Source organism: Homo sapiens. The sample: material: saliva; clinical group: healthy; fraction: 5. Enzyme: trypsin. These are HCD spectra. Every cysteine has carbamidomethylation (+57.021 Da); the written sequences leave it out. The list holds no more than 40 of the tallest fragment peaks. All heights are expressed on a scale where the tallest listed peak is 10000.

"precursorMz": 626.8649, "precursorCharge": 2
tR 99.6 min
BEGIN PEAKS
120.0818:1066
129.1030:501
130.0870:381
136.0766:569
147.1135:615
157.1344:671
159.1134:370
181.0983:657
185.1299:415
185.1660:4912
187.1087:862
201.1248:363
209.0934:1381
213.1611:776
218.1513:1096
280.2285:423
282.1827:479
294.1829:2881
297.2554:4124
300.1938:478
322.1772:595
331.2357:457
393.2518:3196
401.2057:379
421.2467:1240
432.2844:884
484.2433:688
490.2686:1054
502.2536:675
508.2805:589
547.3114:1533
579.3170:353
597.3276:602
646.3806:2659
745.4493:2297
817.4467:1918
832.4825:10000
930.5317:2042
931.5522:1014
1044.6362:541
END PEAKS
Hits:
* (pyro)-QPLVSVVDTIAK (prob. 99%)
Formula: C57H97N13O18 | Monoisotopic mass: 1251.7075 Da | Intensity explained: 78% | Bonds covered: 10 of 11 | Source protein: V-type proton ATPase subunit C 2 (ATP6V1C2, Q8NEY4) | Protein positions: 115-126 | Organism: Homo sapiens | Neutral mass: 1251.715 Da | Stretches of unproven order: Q1-P2
Peak identities: {"147.11": "y1", "218.15": "y2", "331.24": "y3", "432.28": "y4", "547.31": "y5", "646.38": "y6", "745.45": "y7", "832.48": "y8", "931.55": "y9", "1044.64": "y10", "209.09": "b2", "322.18": "b3", "421.25": "b4", "508.28": "b5", "129.10": "y1-H2O", "130.09": "y1-NH3", "201.12": "y2-NH3", "490.27": "b5-H2O", "181.10": "a2", "294.18": "a3", "393.25": "a4", "157.13": "int IA-CO", "159.11": "int VS-CO", "185.13": "int IA", "185.17": "int LV-CO", "187.11": "int VS", "213.16": "int LV", "282.18": "int LVS-H2O", "300.19": "int LVS", "401.21": "int SVVD"}